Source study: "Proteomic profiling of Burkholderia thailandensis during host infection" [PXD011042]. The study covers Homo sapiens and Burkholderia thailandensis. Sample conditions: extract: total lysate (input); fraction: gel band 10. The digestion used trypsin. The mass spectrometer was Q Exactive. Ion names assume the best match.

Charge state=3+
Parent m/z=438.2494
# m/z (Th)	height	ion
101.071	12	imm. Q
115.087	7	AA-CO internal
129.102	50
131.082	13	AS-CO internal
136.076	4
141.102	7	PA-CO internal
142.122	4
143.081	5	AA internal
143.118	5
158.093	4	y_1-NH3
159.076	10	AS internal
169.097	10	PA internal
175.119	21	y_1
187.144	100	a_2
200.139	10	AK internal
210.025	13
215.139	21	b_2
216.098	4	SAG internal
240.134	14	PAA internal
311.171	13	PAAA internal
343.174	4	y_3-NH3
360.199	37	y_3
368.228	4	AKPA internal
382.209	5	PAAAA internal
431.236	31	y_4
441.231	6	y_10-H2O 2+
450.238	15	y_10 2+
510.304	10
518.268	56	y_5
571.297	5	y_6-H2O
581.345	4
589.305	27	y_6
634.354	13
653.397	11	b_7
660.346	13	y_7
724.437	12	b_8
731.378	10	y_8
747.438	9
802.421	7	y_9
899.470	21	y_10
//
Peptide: TIAKPAAAASAGQR
Certainty: very strong, 99%
Bond coverage: 10 of 13
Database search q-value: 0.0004
Taxon: Burkholderia thailandensis
Neutral mass: 1311.726 Da